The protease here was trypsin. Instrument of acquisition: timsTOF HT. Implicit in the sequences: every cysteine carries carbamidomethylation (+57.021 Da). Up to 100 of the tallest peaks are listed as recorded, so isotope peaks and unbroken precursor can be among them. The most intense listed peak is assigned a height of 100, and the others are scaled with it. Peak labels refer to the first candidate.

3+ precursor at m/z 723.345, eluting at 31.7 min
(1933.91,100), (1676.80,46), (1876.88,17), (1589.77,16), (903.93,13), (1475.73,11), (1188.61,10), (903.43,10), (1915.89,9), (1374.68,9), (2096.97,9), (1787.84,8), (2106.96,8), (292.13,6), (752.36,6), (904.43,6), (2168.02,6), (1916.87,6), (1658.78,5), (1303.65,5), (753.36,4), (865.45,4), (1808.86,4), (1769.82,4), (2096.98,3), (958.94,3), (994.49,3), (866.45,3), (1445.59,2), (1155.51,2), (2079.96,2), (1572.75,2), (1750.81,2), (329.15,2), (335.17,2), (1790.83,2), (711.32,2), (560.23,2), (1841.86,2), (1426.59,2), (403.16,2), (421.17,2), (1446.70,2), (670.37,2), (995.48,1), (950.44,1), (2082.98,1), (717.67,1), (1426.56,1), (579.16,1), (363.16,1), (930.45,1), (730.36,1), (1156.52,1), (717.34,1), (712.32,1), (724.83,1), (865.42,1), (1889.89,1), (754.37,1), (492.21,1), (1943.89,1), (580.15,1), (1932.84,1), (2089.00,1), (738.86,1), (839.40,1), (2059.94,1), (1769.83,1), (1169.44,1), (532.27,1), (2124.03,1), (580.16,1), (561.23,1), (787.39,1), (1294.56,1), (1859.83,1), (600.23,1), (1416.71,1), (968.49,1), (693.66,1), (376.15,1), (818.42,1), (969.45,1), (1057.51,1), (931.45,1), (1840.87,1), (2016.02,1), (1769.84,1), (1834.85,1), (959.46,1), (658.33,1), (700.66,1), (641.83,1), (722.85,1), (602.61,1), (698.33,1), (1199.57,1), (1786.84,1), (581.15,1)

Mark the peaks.
y6 at 818.42; y9 +LQE at 1188.61; y10 +D at 1303.65; y11 +A at 1374.68; y12 +T at 1475.73; y13 +N at 1589.77; y14 +S at 1676.80; y15²⁺ +E at 903.43; y16 +A at 1876.88; y17 +G at 1933.91; y18 +Y at 2096.97; b3 +AYG at 292.13; b4 +A at 363.16; y5-NH3 at 670.37; y7-NH3 at 930.45; y13-NH3 at 1572.75; y15-H2O at 1787.84; y17-H2O at 1915.89; y17-NH3²⁺ at 958.94; y18-NH3 at 2079.96; a4 at 335.17; precursor-H2O³⁺ at 717.34; internal-YGAE at 421.17; precursor-H2O³⁺ 13C at 717.67; y15²⁺ 13C at 903.93; y15²⁺ 13C2 at 904.43; y7-NH3 13C at 931.45

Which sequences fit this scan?
1) AYGAESNTADLQEMNIERR - 0.99

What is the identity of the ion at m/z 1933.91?
The ion y17 accounts for m/z 1933.91: the last 17 residues (GAESNTADLQEMNIERR), charge 1+.

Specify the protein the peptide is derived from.
NAD(P)-dependent alcohol dehydrogenase (D1632_17115, A0A3M7L7U6), residues 8 to 26; the same sequence is also encoded elsewhere (other genes: 1).

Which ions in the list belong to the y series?
y6, y9, y10, y11, y12, y13, y14, y15, y16, y17 and y18.

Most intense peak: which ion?
The ion at m/z 1933.91 is y17, corresponding to the last 17 residues (GAESNTADLQEMNIERR), charge 1+.